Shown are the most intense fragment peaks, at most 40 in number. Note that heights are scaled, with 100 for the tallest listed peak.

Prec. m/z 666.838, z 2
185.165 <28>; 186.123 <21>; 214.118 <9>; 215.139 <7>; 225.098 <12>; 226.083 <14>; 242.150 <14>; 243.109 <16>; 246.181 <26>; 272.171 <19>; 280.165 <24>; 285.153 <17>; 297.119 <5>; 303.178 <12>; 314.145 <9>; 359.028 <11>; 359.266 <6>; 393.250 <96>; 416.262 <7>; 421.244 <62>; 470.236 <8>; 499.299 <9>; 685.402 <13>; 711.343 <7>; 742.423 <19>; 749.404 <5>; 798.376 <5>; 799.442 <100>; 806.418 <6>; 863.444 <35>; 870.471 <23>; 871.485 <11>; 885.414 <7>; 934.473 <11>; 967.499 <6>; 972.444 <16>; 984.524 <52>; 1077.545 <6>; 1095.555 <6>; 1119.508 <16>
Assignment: [Carbamyl]-IQNAGGSVM[Oxidation]IQR [very low]
Annotation: [(285.153, "b2"), (303.178, "y2"), (416.262, "y3"), (470.236, "b4"), (499.299, "y4-CH4SO"), (685.402, "y6-CH4SO"), (742.423, "y7-CH4SO"), (749.404, "y6"), (799.442, "y8-CH4SO"), (806.418, "y7"), (863.444, "y8"), (934.473, "y9"), (984.524, "y10-CH4SO")]

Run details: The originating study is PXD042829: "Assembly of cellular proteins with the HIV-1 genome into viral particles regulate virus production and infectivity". Sample from Homo sapiens. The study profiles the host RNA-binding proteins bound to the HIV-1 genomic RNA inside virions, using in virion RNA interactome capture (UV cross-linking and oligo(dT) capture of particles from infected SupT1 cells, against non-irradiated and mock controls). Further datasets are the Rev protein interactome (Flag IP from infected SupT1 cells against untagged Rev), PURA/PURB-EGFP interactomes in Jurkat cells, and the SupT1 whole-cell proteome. Conditions of this sample: strain: SupT1; material: Flag immunoprecipitate from cell lysate. Proteolysis was carried out with trypsin. The data come from Q Exactive. Note that fragments of known charge are reported as if singly charged.